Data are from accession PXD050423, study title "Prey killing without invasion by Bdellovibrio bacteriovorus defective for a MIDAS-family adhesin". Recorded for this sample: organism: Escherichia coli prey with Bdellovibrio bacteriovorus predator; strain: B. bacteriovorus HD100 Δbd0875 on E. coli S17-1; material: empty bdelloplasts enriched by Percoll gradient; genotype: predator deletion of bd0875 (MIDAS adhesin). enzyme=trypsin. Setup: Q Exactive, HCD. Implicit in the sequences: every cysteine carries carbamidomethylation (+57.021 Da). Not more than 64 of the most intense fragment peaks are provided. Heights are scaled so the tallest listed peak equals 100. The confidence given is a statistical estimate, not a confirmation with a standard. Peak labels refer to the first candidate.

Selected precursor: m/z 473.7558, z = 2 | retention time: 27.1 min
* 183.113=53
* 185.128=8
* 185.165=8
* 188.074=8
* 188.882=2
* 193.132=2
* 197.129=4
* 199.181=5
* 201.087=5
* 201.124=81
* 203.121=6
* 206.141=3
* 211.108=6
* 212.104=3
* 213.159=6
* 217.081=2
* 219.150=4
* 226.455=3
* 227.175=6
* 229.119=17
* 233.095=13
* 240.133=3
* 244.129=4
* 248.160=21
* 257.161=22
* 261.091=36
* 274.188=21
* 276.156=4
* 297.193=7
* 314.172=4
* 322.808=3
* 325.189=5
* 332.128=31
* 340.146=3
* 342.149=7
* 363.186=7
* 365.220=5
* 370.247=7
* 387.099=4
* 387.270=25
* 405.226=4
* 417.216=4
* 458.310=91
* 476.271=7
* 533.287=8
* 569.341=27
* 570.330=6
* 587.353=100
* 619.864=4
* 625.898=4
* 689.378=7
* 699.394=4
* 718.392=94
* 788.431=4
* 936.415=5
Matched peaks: 185.128 AL internal; 185.165 LV-CO internal; 201.087 EA internal; 201.124 a2; 211.108 b2-H2O; 213.159 LV internal; 229.119 b2; 233.095 ME-CO internal; 257.161 y2-NH3; 261.091 ME internal; 274.188 y2; 314.172 EAL internal; 332.128 MEA internal; 342.149 b3-H2O; 370.247 y3-NH3; 387.270 y3; 458.310 y4; 569.341 y5-H2O; 570.330 y5-NH3; 587.353 y5; 718.392 y6
Proposed peptide: EVMEALVR, 0.99
PTMs: none
Elemental formula: C40H71N11O13S
Calculated mass: 945.4954 Da
Precursor error: +1.8 ppm
Matched intensity: 74%
Backbone bonds with an ion: 5 of 7
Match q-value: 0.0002
Order not fixed by the main ion series: E1-V2, V7-R8